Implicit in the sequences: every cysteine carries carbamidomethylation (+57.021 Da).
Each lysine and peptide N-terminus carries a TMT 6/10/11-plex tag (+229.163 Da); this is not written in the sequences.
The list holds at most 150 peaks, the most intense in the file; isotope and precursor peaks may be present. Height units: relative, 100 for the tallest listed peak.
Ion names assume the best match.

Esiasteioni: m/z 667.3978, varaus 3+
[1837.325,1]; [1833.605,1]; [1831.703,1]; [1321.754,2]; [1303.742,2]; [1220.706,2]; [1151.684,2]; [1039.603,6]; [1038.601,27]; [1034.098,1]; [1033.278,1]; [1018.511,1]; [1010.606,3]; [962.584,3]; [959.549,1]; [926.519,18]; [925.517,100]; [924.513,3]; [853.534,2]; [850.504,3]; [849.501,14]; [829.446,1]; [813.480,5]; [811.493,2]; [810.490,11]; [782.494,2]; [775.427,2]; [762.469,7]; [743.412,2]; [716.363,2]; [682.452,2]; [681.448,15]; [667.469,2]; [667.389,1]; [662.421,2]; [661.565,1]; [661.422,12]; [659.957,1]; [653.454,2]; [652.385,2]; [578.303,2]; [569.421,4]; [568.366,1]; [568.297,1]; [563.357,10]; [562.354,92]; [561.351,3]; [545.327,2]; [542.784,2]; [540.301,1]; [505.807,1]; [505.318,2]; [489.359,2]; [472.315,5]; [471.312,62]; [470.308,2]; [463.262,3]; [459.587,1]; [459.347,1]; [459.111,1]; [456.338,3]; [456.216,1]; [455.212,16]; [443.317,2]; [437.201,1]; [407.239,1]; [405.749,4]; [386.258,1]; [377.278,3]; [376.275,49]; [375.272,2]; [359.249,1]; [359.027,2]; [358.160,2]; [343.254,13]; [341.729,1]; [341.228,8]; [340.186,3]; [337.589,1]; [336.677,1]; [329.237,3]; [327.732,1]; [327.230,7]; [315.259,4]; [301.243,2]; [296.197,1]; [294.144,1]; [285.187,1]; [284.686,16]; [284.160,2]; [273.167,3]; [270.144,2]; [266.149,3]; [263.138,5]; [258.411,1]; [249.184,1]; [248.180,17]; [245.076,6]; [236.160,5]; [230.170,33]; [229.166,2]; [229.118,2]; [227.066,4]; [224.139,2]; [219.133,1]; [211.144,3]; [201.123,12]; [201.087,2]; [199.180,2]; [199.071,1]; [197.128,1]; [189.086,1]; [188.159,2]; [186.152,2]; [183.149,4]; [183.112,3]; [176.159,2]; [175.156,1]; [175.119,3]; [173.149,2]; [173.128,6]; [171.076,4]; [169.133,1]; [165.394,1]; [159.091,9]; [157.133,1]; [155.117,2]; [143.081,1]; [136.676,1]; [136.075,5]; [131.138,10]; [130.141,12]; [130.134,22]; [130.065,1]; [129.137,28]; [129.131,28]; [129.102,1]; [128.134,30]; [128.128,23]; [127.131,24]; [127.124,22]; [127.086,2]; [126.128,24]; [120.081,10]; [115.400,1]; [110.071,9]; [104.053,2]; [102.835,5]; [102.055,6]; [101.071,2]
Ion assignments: b6 = 925.517 | y2 = 562.354 | b2 = 471.312 | y1 = 376.275 | whole tag = 230.170 | reporter ion = 128.134 | reporter ion = 129.131 | reporter ion = 129.137 | b7 = 1038.601 | reporter ion = 127.131 | reporter ion = 126.128 | reporter ion = 128.128 | reporter ion = 127.124 | reporter ion = 130.134 | b6 isotope = 926.519 | internal PLED = 455.212 | b4 = 681.448 | y5 = 849.501 | b1 = 343.254 | y3 = 661.422 | internal IS = 201.123 | reporter ion = 130.141 | b5 = 810.490 | y2 isotope = 563.357 | reporter ion = 131.138 | Imm-W = 159.091 | y4 = 762.469 | b7 isotope = 1039.603 | Imm-E = 102.055 | internal IS-CO = 173.128 | internal ED = 245.076 | b2 isotope = 472.315 | a1 = 315.259 | internal PL-CO = 183.149 | internal ED-H2O = 227.066 | internal ST-H2O = 171.076 | y1 isotope = 377.278 | internal PLE = 340.186 | internal IS-H2O = 183.112 | a7 = 1010.606 | internal PL = 211.144 | y2-NH3²⁺ = 273.167 | y6 = 962.584 | y5 isotope = 850.504 | a4 = 653.454 | b8 = 1151.684 | y2-NH3 = 545.327 | internal DI = 229.118 | b9-H2O = 1220.706 | a2 = 443.317 | b4 isotope = 682.452 | internal LED = 358.160 | Imm-Q = 101.071 | b10-H2O = 1321.754 | b5 isotope = 811.493 | y3 isotope = 662.421 | a5 = 782.494 | b3 = 568.366 | internal ST = 189.086 | internal PLED isotope = 456.216 | y1-NH3 = 359.249 | internal PLEDI = 568.297
Peptide candidates: {"IQPLEDIISTVWK": "almost certain"}
PTMs: only the fixed ones
Elemental formula: C88[13C]8H156N18[15N]2O25
Calculated mass: 1999.1760 Da
Matched intensity: 79%
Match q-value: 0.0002
From protein: Transcriptional regulator ATRX (Atrx, Q61687)
Position in protein: 2330-2342
Species: Mus musculus
Precursor neutral mass: 1999.172 Da
Residues the ladder does not order: none

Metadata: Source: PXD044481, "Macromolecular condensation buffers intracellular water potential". Species of origin: Mus musculus. Sample details: material: primary lung fibroblasts; tmt channels: control, hypoosmotic, hyperosmotic, low temperature, high temperature (duplicates) mixed in one run. Protein cleavage by trypsin. Acquisition: HCD on Q Exactive.